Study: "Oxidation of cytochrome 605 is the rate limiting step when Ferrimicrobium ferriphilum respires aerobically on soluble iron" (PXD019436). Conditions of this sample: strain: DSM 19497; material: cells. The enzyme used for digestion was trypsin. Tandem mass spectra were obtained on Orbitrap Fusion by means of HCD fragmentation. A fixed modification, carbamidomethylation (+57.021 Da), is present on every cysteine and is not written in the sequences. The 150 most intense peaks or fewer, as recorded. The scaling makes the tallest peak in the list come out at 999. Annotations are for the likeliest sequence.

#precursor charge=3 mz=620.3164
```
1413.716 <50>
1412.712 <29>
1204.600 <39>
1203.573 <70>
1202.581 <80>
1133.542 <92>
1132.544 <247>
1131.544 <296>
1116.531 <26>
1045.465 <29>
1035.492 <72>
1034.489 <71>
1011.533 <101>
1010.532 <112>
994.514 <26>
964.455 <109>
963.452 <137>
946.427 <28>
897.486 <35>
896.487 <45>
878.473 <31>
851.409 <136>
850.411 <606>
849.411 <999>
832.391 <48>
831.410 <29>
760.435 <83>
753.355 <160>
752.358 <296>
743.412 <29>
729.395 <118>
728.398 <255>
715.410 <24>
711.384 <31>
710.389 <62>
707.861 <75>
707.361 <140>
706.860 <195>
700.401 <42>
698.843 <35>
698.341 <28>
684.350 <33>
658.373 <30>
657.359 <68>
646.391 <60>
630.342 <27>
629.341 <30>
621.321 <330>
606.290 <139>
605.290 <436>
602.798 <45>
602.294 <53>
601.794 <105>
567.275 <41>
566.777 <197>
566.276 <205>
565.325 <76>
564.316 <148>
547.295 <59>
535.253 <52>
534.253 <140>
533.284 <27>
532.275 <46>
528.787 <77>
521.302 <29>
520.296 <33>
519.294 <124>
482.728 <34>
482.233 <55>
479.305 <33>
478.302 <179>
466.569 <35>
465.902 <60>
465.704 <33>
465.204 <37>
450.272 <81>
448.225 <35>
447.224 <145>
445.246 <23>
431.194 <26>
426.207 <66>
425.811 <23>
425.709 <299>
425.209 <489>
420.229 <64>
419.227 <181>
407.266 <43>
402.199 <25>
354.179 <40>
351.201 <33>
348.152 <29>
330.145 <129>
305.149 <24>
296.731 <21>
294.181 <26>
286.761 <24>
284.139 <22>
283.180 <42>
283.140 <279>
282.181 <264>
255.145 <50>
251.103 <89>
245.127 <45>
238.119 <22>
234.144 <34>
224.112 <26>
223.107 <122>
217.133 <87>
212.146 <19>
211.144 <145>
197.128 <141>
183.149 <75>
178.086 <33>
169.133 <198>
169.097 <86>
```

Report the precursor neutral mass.
Using (m/z − 1.00728) × 3, the mass is 1857.927 Da.

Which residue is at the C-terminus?
Lysine (K).

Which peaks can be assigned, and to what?
234.144 (y2 +SK); 419.227 (y4 +AN); 534.253 (y5 +D); 605.290 (y6 +A); 752.358 (y7 +F); 849.411 (y8 +P); 425.209 (y8(2+)); 963.452 (y9 +N); 482.233 (y9(2+)); 1034.489 (y10 +A); 1131.544 (y11 +P); 566.276 (y11(2+)); 1202.581 (y12 +A); 601.794 (y12(2+)); 1412.712 (y14 +PL); 706.860 (y14(2+)); 251.103 (b2 +YS); 348.152 (b3 +P); 447.224 (b4 +V); 657.359 (b6 +PL); 728.398 (b7 +A); 896.487 (b9 +PA); 1010.532 (b10 +N); 402.199 (y4-17); 832.391 (y8-17); 946.427 (y9-17); 330.145 (b3-18); 710.389 (b7-18); 878.473 (b9-18); 223.107 (a2); 700.401 (a7); 169.097 (int(AP)); 169.133 (int(PV-28)); 183.149 (int(PL-28)); 197.128 (int(PV)); 211.144 (int(PL)); 217.133 (int(PF-28)); 245.127 (int(PF)); 282.181 (int(PLA)); 283.140 (int(PAN)); 294.181 (int(PVP)); 354.179 (int(APAN)); 407.266 (int(PVPL)); 431.194 (int(PFAD)); 450.272 (int(PLAPA)); 478.302 (int(PVPLA)); 564.316 (int(PLAPAN)); 212.146 (int(PL) isotope); 224.112 (a2 isotope); 420.229 (y4 isotope); 425.709 (y8(2+) isotope); 426.207 (y8(2+) 2nd isotope); 448.225 (b4 isotope); 479.305 (int(PVPLA) isotope); 535.253 (y5 isotope); 566.777 (y11(2+) isotope); 567.275 (y11(2+) 2nd isotope); 602.294 (y12(2+) isotope); 602.798 (y12(2+) 2nd isotope); 606.290 (y6 isotope); 707.361 (y14(2+) isotope); 707.861 (y14(2+) 2nd isotope); 729.395 (b7 isotope); 753.355 (y7 isotope); 850.411 (y8 isotope); 851.409 (y8 2nd isotope); 897.486 (b9 isotope); 964.455 (y9 isotope); 1011.533 (b10 isotope); 1035.492 (y10 isotope); 1132.544 (y11 isotope); 1133.542 (y11 2nd isotope)

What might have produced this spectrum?
YSPVPLAPANPFADANSK
Chance of being right: 99%
Lower-ranked matches: none

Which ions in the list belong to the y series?
y2, y4, y5, y6, y7, y8, y9, y10, y11, y12 and y14.

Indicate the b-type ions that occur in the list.
b2, b3, b4, b6, b7, b9 and b10.

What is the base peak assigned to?
The signal at m/z 849.411 corresponds to y8, namely the last 8 residues (PFADANSK), charge 1+.